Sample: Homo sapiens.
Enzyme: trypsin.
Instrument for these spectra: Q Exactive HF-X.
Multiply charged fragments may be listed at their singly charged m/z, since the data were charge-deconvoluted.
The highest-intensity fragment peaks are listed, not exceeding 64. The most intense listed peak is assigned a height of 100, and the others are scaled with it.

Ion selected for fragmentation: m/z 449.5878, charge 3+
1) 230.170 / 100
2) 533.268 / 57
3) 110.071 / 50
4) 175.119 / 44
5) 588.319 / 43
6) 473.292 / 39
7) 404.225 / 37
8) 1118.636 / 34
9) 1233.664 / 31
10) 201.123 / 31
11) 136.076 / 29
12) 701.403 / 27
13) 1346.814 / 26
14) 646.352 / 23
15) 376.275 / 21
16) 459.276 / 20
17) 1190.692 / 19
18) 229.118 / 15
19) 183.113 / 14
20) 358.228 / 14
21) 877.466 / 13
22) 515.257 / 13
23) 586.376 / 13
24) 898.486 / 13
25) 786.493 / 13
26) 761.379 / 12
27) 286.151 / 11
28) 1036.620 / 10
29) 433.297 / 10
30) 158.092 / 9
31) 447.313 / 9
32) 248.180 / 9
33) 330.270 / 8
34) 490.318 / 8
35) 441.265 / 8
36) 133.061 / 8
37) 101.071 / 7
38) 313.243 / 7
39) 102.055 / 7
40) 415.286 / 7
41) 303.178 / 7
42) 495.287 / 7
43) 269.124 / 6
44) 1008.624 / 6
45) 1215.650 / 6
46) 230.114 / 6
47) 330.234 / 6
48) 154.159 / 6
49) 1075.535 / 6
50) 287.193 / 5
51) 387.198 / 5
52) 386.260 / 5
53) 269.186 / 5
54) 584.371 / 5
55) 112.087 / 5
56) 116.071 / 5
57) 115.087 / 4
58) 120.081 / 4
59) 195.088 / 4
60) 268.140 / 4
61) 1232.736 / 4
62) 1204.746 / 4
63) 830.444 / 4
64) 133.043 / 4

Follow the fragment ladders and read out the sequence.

Neutral mass 1345.742 Da (precursor m/z 449.5878, 3+).

y ions: C-terminus first, starting mass water plus a proton (19.018):
y1 175.119: +156.101 = R
y2 303.178: +128.059 = Q
y3 404.225: +101.047 = T
y4 533.268: +129.043 = E
y5 646.352: +113.084 = L/I
y6 761.379: +115.027 = D
y7 1118.636: +357.257 = K(+229.16)
y8 1233.664: +115.028 = D
What is left from the last y ion to MH+: 113.08 = L/I

b ladder from the N-terminus, baseline proton = 1.007:
b2 229.118: +228.111 = possibly D + L/I, or E + V, or M + P (order not shown)
b3 586.376: +357.258 = K(+229.16)
b4 701.403: +115.027 = D

LDK[TMT6plex]DLETQR is the matched peptide, and its calculated mass is 1345.740 Da. The steps do not tell L from I, so the letters chosen there are not shown by the ladders.

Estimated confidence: confident, 99%
Assignments:
mz,ion
101.071,imm(Q)
102.055,imm(E)
112.087,imm(R-17)
158.092,y1-17
175.119,y1
201.123,a2
229.118,b2
230.170,whole tag
286.151,y2-17
303.178,y2
387.198,y3-17
404.225,y3
515.257,y4-18
533.268,y4
586.376,b3
588.319,internal-DK[TMT6plex]D
646.352,y5
701.403,b4
761.379,y6
1118.636,y7
1215.650,y8-18
1233.664,y8